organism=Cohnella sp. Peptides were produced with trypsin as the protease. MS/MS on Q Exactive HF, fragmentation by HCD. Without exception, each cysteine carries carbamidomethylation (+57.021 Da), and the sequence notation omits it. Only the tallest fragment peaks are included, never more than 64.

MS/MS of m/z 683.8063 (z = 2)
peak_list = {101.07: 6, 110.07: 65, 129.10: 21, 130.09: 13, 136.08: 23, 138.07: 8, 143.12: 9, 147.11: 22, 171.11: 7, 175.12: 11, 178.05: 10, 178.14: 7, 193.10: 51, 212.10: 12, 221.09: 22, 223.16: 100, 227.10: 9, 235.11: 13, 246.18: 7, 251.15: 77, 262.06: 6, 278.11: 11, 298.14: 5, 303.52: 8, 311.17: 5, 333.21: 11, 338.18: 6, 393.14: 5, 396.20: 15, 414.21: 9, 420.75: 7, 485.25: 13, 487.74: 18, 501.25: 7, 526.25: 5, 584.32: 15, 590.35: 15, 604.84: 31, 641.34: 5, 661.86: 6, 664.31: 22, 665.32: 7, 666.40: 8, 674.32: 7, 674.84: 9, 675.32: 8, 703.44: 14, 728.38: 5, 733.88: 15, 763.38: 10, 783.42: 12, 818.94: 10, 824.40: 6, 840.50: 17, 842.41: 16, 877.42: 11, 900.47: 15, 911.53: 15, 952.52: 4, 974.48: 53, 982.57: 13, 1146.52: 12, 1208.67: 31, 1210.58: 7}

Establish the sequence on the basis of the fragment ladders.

The precursor sits at m/z 683.8063 with charge 2+, so the neutral mass is 1365.598 Da.

The y ladder begins at 19.018 (water plus a proton) and is read from the C-terminus:
y1 175.12: +156.10 = R
y2 338.18: +163.06 = Y
y3 501.25: +163.07 = Y
y4 664.31: +163.06 = Y
y5 763.38: +99.07 = V
y6 877.42: +114.04 = N
y7 974.48: +97.06 = P
y9 1146.52: +172.04 = maybe D + G; order not shown
How far from the last y ion to MH+? 220.09 = maybe G + Y; order not shown

b ladder (N-terminus first), start = proton (1.007):
b2 221.09: +220.08 = maybe G + Y; order not shown
b3 278.11: +57.02 = G
b4 393.14: +115.03 = D

Together the steps give [220.08 Da]GDPNVYYYR, with each open stretch written as its mass.

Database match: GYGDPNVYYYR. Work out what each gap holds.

220.08 = GY (calculated 220.085)
Its calculated mass is 1365.599 Da, and the precursor gives 1365.598.

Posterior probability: 99%
Matched peaks: 974.48: y7, 193.10: a2, 136.08: imm. Y, 221.09: b2, 664.31: y4, 487.74: y7(2+), 1146.52: y9, 175.12: y1, 877.42: y6, 278.11: b3, 763.38: y5, 501.25: y3, 338.18: y2, 393.14: b4, 311.17: int. PNV
Probable co-eluting peptide: HIYAVGSNPEAAHLSGISVK, 3+, precursor 684.03. Ions: 147.11: y1, 246.18: y2, 251.15: b2, 333.21: y3, 414.21: b3, 485.25: b4, 584.32: b5, 590.35: y6, 641.34: b6, 703.44: y7, 728.38: b7, 840.50: y8, 842.41: b8, 911.53: y9, 982.57: y10, 1208.67: y12, 1210.58: b12